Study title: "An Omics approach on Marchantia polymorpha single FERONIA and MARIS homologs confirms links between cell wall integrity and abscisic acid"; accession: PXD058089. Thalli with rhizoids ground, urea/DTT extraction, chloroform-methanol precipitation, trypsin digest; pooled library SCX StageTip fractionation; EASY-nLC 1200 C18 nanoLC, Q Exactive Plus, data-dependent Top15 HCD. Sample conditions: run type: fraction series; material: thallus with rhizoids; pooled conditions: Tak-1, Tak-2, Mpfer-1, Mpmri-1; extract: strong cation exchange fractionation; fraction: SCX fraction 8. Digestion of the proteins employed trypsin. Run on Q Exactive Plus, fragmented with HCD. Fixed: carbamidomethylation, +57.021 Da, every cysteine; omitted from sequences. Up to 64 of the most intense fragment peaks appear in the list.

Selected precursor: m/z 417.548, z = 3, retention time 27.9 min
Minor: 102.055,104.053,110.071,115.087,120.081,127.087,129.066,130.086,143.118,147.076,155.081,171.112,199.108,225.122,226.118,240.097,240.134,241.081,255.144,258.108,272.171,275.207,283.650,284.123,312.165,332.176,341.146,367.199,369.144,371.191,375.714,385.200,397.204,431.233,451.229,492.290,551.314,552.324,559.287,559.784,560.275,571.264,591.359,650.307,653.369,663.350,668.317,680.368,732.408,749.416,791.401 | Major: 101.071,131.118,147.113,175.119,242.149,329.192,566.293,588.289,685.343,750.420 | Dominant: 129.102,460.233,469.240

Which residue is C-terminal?
Residue: arginine (R).

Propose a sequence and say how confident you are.
KGPQ[+0.9840]GPPQMGPR
Reliability: 0.95

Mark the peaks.
b5 at 469.240, y4 at 460.233, y3 at 329.192, y1 at 175.119, y6 at 685.343, b6 at 566.293, imm. Q at 101.071, y5 at 588.289, y5-NH3 at 571.264, b6²⁺ at 283.650, b8 at 791.401, imm. M at 104.053, b5-H2O at 451.229, int. GPQ[+0.9840]G at 341.146, int. GP at 155.081, b5-H2O²⁺ at 226.118, y3-NH3 at 312.165, b7 at 663.350, y6-NH3 at 668.317, y2-NH3 at 255.144, y2 at 272.171, b7²⁺ at 332.176, int. GP-CO at 127.087, int. GPQ[+0.9840] at 284.123